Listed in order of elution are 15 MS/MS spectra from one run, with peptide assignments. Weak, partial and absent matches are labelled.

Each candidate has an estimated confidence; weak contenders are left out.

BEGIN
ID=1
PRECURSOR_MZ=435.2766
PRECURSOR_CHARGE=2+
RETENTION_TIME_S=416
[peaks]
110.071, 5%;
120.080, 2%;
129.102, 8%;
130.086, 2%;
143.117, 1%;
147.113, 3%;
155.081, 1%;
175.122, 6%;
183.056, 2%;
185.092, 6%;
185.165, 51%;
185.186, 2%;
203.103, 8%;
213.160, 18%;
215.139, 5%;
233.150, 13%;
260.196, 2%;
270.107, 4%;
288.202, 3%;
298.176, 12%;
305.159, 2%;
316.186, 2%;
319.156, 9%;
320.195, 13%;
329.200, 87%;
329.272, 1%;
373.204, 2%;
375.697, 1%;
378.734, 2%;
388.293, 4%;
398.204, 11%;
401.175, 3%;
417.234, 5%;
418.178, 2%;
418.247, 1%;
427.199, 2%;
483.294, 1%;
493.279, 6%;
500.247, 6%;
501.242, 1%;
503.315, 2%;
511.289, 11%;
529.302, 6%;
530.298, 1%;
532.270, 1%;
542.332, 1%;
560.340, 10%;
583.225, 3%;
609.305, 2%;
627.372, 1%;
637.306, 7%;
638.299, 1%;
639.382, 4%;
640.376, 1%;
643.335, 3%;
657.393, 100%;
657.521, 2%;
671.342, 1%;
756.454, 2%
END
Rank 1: IVPGDKLK (prob. 0.98)
Chemical formula: C40H72N10O11; Precursor error: +0.5 ppm; Matched intensity: 70%
Fragment assignments:
y1-H2O: 129.102
y1-NH3: 130.086
y1: 147.113
int PG: 155.081
a2: 185.165
b2: 213.160
y2: 260.196
int PGD: 270.107
y6-H2O^2: 320.195
y6^2: 329.200
y7^2: 378.734
y3: 388.293
int PGDK: 398.204
y4: 503.315
int PGDKL: 511.289
y5-H2O: 542.332
y5: 560.340
y6-H2O: 639.382
y6: 657.393

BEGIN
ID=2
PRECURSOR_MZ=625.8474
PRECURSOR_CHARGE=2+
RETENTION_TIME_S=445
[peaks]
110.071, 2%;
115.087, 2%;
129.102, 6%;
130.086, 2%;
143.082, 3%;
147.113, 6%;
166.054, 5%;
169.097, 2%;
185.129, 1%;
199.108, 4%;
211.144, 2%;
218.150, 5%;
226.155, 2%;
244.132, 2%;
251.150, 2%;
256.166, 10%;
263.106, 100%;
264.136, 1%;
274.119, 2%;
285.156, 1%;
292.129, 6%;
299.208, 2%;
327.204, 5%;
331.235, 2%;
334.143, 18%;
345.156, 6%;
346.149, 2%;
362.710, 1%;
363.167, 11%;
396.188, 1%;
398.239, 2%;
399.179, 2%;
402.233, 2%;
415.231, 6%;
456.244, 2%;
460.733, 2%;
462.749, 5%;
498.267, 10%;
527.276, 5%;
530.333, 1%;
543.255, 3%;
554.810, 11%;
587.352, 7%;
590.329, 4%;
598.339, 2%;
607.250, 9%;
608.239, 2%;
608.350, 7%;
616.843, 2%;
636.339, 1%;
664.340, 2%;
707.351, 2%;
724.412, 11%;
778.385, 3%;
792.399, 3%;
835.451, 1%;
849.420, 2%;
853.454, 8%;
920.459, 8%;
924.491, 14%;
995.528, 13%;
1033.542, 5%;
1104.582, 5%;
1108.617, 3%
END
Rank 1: AALAAEHGAQLAK (prob. 0.99)
Chemical formula: C54H91N17O17; Precursor error: +1.9 ppm; Matched intensity: 44%
Fragment assignments:
H immonium: 110.071
a2: 115.087
y1-H2O: 129.102
y1-NH3: 130.086
b2: 143.082
y1: 147.113
int AL: 185.129
y2: 218.150
b3: 256.166
a4: 299.208
b4: 327.204
y3: 331.235
y7^2: 362.710
b5: 398.239
b10^2: 460.733
y9^2: 462.749
y10^2: 498.267
y5: 530.333
y11^2: 554.810
y6: 587.352
y12^2: 590.329
precursor-H2O^2: 616.843
b7: 664.340
y7: 724.412
b9: 792.399
y8-H2O: 835.451
y8: 853.454
b10: 920.459
y9: 924.491
y10: 995.528
b11: 1033.542
b12: 1104.582
y11: 1108.617

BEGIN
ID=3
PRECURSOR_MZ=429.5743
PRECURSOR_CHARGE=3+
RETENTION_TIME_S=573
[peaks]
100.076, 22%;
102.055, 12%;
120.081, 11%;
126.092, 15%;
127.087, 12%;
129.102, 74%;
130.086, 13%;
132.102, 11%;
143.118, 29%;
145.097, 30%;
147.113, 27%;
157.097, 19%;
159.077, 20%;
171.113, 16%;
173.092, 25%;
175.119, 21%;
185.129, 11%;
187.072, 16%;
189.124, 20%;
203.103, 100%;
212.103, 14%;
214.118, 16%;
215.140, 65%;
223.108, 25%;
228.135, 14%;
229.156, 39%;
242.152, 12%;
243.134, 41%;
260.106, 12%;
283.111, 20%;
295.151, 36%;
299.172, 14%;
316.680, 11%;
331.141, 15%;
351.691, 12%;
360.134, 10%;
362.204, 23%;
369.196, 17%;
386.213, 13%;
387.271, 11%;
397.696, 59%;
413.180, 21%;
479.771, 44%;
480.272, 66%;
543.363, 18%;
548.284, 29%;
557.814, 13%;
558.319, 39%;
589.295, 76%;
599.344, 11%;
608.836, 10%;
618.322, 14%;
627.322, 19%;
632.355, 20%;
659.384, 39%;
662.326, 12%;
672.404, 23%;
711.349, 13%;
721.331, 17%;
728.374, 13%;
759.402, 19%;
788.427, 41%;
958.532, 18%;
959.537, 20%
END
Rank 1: ATGVGLEGGKIER (prob. 0.85)
Chemical formula: C54H95N17O19; Precursor error: +1.6 ppm; Matched intensity: 19%
Fragment assignments:
E immonium: 102.055
a2: 145.097
b2: 173.092
y1: 175.119
b3-H2O: 212.103
y9^2: 479.771
b12-NH3^2: 548.284
y11^2: 557.814
y6: 659.384
y7: 788.427
y9: 958.532
y9 13C: 959.537

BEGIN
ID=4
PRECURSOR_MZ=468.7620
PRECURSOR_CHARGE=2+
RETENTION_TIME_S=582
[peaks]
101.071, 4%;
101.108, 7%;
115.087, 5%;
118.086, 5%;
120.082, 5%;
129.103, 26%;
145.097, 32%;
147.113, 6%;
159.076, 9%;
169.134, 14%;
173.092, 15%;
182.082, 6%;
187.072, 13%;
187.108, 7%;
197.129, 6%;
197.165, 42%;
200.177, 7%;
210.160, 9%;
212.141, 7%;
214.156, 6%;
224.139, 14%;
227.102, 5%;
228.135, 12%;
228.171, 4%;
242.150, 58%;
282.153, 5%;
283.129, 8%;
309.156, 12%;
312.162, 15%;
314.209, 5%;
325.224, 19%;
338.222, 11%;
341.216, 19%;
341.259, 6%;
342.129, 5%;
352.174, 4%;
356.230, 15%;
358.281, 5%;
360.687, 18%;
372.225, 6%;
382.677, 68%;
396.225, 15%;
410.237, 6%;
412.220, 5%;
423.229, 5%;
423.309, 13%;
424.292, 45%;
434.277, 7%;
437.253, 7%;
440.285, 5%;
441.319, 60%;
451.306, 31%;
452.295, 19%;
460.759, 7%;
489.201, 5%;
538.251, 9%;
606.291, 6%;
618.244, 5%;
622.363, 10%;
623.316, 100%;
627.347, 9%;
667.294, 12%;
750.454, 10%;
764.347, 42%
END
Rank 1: unidentified

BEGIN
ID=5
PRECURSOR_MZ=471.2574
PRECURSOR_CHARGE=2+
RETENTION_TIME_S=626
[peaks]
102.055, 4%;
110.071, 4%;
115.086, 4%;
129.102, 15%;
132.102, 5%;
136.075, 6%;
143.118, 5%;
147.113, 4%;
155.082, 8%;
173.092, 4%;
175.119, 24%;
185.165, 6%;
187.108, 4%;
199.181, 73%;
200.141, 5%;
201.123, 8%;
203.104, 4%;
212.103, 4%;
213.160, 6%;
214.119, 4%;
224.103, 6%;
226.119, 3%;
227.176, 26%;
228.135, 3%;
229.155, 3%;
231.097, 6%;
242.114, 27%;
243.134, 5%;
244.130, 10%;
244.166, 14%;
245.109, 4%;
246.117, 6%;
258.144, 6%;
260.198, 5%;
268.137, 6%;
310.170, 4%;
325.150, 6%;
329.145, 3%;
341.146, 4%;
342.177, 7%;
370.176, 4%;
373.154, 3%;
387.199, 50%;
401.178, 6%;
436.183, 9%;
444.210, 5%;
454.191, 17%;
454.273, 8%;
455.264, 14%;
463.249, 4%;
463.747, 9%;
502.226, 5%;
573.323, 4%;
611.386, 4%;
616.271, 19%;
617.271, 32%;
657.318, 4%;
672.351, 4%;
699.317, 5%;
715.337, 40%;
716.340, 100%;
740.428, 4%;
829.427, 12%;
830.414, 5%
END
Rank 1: LIVNDPDR (prob. 0.85)
Chemical formula: C40H68N12O14; Precursor error: +2.6 ppm; Matched intensity: 34%
Fragment assignments:
y1: 175.119
a2: 199.181
b2: 227.176
int VND: 329.145
y3-NH3: 370.176
y3: 387.199
y4: 502.226
y5: 616.271
y6: 715.337

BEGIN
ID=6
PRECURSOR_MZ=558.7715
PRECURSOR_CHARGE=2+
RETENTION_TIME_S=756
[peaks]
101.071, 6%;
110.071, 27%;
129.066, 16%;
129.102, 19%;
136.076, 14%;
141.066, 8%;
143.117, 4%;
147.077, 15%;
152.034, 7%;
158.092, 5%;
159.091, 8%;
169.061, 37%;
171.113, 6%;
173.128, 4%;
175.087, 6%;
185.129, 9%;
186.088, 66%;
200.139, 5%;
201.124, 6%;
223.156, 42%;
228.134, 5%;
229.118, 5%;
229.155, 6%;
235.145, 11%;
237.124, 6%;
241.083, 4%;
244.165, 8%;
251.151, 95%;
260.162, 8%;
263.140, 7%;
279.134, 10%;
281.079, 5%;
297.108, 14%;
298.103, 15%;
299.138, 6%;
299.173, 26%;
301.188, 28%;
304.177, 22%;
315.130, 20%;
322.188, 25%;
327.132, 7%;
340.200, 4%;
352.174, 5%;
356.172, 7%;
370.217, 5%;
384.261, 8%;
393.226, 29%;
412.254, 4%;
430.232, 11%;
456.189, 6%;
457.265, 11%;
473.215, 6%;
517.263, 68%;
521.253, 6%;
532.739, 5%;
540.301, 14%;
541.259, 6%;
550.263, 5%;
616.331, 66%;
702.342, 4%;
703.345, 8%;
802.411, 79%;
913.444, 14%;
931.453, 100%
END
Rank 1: GQEWVSEGPK (prob. 0.99)
Chemical formula: C49H73N13O17; Precursor error: +3.3 ppm; Matched intensity: 50%
Fragment assignments:
Q immonium: 101.071
y1-H2O: 129.102
a2: 158.092
W immonium: 159.091
b2-NH3: 169.061
b2: 186.088
y2: 244.165
b3-NH3: 298.103
y3: 301.188
b3: 315.130
y4: 430.232
y5: 517.263
y9-H2O^2: 521.253
precursor-NH3^2: 550.263
y6: 616.331
y7: 802.411
y8-H2O: 913.444
y8: 931.453

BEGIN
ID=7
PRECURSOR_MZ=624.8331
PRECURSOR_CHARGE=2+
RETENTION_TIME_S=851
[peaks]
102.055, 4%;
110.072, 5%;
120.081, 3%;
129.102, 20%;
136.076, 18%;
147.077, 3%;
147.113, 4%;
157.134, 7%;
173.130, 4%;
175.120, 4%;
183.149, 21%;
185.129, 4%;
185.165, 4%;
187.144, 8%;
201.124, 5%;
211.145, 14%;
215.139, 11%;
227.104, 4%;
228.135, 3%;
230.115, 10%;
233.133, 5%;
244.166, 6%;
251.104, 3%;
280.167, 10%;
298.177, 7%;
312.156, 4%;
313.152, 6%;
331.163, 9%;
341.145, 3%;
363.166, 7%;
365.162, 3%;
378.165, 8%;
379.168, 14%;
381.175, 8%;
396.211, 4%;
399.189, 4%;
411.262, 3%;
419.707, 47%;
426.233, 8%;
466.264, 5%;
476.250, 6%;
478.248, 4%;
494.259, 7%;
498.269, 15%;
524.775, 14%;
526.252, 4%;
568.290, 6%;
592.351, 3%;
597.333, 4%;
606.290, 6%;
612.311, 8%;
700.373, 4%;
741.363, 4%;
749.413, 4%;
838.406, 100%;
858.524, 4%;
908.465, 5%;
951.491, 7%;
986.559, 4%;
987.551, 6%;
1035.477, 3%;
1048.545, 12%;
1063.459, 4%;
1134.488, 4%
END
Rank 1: LSPLPENPPER (prob. 0.98)
Chemical formula: C55H89N15O18; Precursor error: +0.5 ppm; Matched intensity: 54%
Fragment assignments:
E immonium: 102.055
a2: 173.130
y1: 175.120
int PL-CO: 183.149
b2: 201.124
int PL: 211.145
int PE: 227.104
b3-H2O: 280.167
b3: 298.177
int PEN: 341.145
b4: 411.262
y7^2: 419.707
y8^2: 476.250
y4: 498.269
y9^2: 524.775
y10^2: 568.290
y5: 612.311
y6: 741.363
y7: 838.406
y8: 951.491
y9: 1048.545

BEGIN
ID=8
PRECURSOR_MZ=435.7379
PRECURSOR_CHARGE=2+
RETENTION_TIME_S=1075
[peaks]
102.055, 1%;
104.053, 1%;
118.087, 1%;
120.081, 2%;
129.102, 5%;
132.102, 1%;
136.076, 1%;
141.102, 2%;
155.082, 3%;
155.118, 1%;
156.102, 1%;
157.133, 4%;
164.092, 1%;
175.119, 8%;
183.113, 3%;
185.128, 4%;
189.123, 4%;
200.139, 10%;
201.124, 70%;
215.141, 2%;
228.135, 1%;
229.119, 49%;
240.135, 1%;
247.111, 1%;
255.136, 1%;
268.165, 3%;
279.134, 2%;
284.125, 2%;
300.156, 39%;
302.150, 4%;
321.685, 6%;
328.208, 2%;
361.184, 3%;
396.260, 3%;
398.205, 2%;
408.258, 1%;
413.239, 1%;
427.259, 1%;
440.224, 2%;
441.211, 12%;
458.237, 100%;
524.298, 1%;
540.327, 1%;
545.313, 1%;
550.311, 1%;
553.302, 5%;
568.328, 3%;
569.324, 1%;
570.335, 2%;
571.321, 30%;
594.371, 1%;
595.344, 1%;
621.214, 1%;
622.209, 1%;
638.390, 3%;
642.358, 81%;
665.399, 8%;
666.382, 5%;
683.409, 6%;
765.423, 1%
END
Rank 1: DLALPGER (prob. 0.85)
Chemical formula: C37H63N11O13; Precursor error: +0.6 ppm; Matched intensity: 80%
Fragment assignments:
E immonium: 102.055
int PG: 155.082
int LA-CO: 157.133
y1: 175.119
int LA: 185.128
a2: 201.124
b2: 229.119
int LPG: 268.165
int PGE: 284.125
b3: 300.156
y6^2: 321.685
y3: 361.184
b4: 413.239
y4-H2O: 440.224
y4-NH3: 441.211
y4: 458.237
y5: 571.321
y6: 642.358

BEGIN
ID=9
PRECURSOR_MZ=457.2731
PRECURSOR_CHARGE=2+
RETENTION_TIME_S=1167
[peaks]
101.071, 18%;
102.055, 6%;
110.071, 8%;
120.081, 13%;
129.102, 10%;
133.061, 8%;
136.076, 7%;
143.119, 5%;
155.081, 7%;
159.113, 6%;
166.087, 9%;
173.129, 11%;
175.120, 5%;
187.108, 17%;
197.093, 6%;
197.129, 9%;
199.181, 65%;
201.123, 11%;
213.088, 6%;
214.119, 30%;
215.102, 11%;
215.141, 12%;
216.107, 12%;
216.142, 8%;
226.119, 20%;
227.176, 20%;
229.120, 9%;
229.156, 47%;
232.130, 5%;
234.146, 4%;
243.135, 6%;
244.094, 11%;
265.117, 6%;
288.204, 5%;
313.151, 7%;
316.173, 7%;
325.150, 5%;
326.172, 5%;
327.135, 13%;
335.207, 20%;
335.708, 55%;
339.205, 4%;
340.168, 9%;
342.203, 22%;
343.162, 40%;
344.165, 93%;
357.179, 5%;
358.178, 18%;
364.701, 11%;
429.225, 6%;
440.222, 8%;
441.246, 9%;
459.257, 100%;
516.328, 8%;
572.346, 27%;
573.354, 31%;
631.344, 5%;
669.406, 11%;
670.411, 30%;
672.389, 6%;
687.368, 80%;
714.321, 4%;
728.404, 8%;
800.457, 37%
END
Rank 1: LLDIPGASK (prob. 0.85)
Chemical formula: C41H72N10O13; Precursor error: +4.0 ppm; Matched intensity: 37%
Fragment assignments:
y1-H2O: 129.102
a2: 199.181
int PGA: 226.119
b2: 227.176
y2: 234.146
int PGAS: 313.151
int DIP: 326.172
int IPGA: 339.205
b3: 342.203
y5-H2O: 441.246
y5: 459.257
y6: 572.346
y7: 687.368
y8: 800.457

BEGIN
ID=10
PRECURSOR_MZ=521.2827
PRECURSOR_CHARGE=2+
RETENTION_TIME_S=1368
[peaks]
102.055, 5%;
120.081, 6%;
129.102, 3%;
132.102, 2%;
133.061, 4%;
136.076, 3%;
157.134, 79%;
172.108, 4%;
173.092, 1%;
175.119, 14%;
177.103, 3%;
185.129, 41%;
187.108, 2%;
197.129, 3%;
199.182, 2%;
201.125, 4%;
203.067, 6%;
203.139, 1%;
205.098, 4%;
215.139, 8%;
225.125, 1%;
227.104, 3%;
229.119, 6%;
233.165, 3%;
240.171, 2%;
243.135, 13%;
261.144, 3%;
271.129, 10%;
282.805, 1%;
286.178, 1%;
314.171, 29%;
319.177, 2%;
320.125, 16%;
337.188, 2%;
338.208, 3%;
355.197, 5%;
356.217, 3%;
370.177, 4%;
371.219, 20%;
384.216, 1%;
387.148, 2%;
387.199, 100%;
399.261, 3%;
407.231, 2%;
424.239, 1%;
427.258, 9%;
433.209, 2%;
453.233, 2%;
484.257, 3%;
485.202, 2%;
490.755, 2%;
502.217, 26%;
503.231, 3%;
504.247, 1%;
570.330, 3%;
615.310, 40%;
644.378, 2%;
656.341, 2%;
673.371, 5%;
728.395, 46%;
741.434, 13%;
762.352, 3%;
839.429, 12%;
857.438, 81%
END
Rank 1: AIELLDPDR (prob. 0.90)
Chemical formula: C45H76N12O16; Precursor error: +0.6 ppm; Matched intensity: 73%
Fragment assignments:
E immonium: 102.055
a2: 157.134
y1: 175.119
b2: 185.129
int LD-CO: 201.125
int IE-CO: 215.139
int IE-H2O: 225.125
int LD: 229.119
int IE: 243.135
a3: 286.178
b3: 314.171
int IEL-H2O: 338.208
int IEL: 356.217
y3: 387.199
a4: 399.261
b4: 427.258
y4-NH3: 485.202
y5: 615.310
y6: 728.395
y7-H2O: 839.429
y7: 857.438

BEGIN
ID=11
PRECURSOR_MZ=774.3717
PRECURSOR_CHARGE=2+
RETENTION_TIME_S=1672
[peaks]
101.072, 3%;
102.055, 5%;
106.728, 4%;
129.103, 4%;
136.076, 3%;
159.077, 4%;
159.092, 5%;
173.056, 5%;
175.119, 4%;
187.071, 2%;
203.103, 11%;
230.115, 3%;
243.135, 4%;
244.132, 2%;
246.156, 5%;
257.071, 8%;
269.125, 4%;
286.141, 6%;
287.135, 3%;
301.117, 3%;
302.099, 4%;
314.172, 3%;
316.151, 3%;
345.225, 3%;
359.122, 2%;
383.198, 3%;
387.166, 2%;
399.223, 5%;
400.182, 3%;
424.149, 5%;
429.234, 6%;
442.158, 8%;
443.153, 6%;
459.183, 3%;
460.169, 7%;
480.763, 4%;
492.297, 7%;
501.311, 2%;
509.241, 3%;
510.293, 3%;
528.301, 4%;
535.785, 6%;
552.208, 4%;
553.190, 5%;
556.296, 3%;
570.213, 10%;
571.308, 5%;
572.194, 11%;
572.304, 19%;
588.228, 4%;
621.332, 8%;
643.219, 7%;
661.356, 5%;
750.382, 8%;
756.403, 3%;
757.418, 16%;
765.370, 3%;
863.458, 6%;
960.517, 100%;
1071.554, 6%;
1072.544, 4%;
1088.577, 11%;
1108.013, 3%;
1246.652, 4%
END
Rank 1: GDEGTQPLEEFVAR (prob. 0.99)
Chemical formula: C66H102N18O25; Precursor error: +1.6 ppm; Matched intensity: 57%
Fragment assignments:
Q immonium: 101.072
E immonium: 102.055
int GT: 159.077
b2: 173.056
y1: 175.119
int EG: 187.071
int TQ: 230.115
int LE: 243.135
y2: 246.156
int GTQ-H2O: 269.125
int GTQ: 287.135
b3: 302.099
y3: 345.225
b4: 359.122
b5-H2O: 442.158
b5: 460.169
y8^2: 480.763
y4: 492.297
y9-H2O^2: 535.785
b6-H2O: 570.213
b6: 588.228
y5: 621.332
y6: 750.382
precursor-H2O^2: 765.370
y7: 863.458
y8: 960.517
y9-NH3: 1071.554
y9: 1088.577
y11: 1246.652

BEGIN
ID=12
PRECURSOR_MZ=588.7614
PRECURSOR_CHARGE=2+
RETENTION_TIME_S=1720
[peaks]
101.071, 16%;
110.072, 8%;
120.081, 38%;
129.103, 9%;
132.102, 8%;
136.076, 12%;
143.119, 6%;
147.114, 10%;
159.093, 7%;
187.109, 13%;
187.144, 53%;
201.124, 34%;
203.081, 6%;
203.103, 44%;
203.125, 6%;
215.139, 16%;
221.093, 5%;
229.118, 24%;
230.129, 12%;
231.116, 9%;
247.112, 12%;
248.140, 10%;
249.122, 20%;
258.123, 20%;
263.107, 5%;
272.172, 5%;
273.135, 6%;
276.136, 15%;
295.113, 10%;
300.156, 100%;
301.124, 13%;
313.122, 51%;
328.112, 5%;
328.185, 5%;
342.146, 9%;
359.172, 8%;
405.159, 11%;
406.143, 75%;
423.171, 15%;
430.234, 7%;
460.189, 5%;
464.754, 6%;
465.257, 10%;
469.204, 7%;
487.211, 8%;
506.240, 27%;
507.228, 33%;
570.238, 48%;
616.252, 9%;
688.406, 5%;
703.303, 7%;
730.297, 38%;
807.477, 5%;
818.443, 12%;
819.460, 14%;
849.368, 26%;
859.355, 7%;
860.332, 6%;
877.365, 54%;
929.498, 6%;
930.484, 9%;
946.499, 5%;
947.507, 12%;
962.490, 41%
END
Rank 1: no reliable match

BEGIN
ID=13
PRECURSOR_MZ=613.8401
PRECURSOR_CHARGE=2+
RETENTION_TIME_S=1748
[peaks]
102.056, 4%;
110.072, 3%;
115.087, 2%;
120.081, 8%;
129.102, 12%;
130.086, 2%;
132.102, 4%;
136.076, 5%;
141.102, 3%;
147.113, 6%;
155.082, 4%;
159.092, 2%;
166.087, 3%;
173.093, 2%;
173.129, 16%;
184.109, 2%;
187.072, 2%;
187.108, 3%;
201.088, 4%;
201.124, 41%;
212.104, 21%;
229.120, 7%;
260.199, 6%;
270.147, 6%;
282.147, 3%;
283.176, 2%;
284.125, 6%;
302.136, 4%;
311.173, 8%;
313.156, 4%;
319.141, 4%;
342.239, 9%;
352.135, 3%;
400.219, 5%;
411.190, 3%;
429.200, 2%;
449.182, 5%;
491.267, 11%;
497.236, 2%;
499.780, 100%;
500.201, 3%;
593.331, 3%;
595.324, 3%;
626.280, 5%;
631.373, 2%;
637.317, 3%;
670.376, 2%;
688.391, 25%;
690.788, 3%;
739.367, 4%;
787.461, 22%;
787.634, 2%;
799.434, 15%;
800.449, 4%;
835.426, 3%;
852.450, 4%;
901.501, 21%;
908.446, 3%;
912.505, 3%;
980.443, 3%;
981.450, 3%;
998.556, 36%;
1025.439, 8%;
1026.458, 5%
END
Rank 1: DIPNVGEEILK (prob. 0.90)
Chemical formula: C54H91N13O19; Precursor error: +8.3 ppm; Matched intensity: 65%
Fragment assignments:
E immonium: 102.056
y1-H2O: 129.102
y1-NH3: 130.086
y1: 147.113
int PN-CO: 184.109
int GE: 187.072
a2: 201.124
int PN: 212.104
b2: 229.120
y2: 260.199
int PNV: 311.173
int GEEI: 429.200
y9-NH3^2: 491.267
int PNVGE: 497.236
y9^2: 499.780
int PNVGEE: 626.280
y5: 631.373
y6-H2O: 670.376
y6: 688.391
y7: 787.461
y8: 901.501
y9: 998.556

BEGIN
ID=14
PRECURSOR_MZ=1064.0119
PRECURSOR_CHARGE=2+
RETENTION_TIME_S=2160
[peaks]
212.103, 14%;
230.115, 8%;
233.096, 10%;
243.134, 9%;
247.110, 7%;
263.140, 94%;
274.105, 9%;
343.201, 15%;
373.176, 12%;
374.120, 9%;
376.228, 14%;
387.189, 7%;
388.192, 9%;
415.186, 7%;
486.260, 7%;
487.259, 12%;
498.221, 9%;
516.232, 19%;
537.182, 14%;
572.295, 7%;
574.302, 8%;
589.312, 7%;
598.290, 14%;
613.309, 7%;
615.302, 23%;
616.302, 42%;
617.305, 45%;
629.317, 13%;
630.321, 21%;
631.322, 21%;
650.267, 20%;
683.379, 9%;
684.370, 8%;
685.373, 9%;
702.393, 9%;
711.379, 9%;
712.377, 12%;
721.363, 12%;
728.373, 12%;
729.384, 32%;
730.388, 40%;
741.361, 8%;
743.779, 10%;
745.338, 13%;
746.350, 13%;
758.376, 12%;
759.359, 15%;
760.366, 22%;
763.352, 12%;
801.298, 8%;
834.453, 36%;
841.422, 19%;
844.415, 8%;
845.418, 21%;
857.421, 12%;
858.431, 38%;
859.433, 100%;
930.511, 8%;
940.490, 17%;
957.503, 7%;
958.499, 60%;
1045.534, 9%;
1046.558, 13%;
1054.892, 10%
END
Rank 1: no reliable match

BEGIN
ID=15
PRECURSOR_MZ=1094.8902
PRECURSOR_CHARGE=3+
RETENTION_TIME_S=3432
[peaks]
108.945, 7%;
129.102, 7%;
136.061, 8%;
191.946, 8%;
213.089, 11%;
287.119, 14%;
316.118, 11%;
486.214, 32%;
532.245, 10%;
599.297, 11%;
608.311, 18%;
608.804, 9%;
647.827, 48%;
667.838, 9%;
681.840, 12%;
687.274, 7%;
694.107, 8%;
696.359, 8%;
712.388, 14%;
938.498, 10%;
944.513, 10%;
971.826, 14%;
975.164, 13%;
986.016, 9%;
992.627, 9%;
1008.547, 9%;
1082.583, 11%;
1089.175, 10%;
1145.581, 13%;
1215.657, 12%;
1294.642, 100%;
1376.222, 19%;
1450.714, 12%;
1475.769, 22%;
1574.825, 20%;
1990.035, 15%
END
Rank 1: ATMDIIDGIERFLVEEGVPDIQELIGAAHM (prob. 0.90)
Chemical formula: C144H232N36O47S2; Precursor error: +5.3 ppm; Matched intensity: 68%
Fragment assignments:
int PD: 213.089
y2: 287.119
int EEG: 316.118
y5: 486.214
b5: 532.245
y6: 599.297
b11^2: 608.311
y12^2: 647.827
b12^2: 681.840
int PDIQEL: 696.359
y7: 712.388
b18-H2O^2: 986.016
y10: 1082.583
y12: 1294.642
y25^2: 1376.222
y14: 1450.714
b13: 1475.769
b14: 1574.825

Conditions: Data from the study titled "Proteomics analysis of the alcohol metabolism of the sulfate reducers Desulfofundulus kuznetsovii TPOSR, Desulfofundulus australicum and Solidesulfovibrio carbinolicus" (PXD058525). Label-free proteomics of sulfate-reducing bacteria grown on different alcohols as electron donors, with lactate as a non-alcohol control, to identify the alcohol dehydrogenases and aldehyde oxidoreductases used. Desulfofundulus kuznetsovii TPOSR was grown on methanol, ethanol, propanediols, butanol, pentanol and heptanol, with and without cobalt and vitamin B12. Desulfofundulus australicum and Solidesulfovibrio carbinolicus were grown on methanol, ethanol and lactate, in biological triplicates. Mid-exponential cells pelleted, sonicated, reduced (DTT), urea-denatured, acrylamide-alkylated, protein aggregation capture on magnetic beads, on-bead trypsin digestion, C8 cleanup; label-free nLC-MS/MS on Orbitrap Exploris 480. Sample details: organism: Desulfofundulus kuznetsovii; strain: TPOSR; material: cells; genotype: wild type; treatment: electron donor: lactate (control); dose: 20 mM; time: mid-exponential phase; setting: 55 °C. The digestion used trypsin. Instrument and fragmentation method: Orbitrap Exploris 480, HCD.